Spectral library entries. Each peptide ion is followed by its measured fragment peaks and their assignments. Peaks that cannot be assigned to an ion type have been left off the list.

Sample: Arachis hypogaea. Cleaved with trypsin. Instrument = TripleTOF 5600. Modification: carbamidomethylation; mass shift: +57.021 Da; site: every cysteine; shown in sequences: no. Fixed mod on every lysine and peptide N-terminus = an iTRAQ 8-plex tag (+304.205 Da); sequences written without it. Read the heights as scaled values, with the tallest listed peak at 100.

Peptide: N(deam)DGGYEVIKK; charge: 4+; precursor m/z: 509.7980
1224.810 : 10 (y5)
1095.771 : 19 (y4)
1040.487 : 12 (b7)
996.701 : 29 (y3)
941.412 : 26 (b6)
812.372 : 32 (b5)
649.303 : 100 (b4)
592.285 : 13 (b3)
535.257 : 21 (b2)
451.314 : 77 (y1)
442.312 : 22 (y2^2)
420.237 : 64 (b1)
Est. probability: 0.99

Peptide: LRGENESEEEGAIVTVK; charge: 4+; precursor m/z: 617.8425
1605.753 : 27 (b12)
1534.735 : 100 (b11)
1517.731 : 6 (b11-NH3)
1459.707 : 5 (b10-H2O)
1348.651 : 33 (b9)
1331.647 : 7 (b9-NH3)
1219.626 : 36 (b8)
1201.611 : 6 (b8-H2O)
1191.633 : 15 (a8)
1090.576 : 20 (b7)
1072.570 : 7 (b7-H2O)
1003.546 : 16 (b6)
859.937 : 7 (b13^2)
758.851 : 6 (b11-H2O^2)
750.503 : 11 (y4)
743.432 : 5 (b4-NH3)
739.368 : 15 (b10^2)
665.838 : 6 (b9-H2O^2)
651.444 : 27 (y3)
550.392 : 18 (y2)
451.311 : 64 (y1)
418.290 : 6 (b1)
259.090 : 9 (internal EE)
Est. probability: 0.99

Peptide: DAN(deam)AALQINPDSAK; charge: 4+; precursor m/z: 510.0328
989.537 : 13 (b7)
861.458 : 21 (b6)
821.482 : 18 (y5)
748.374 : 39 (b5)
677.331 : 27 (b4)
609.397 : 36 (y3)
606.303 : 60 (b3)
491.276 : 18 (b2)
463.289 : 13 (a2)
451.314 : 100 (y1)
420.234 : 43 (b1)
305.197 : 45 (y3^2)
Est. probability: 0.99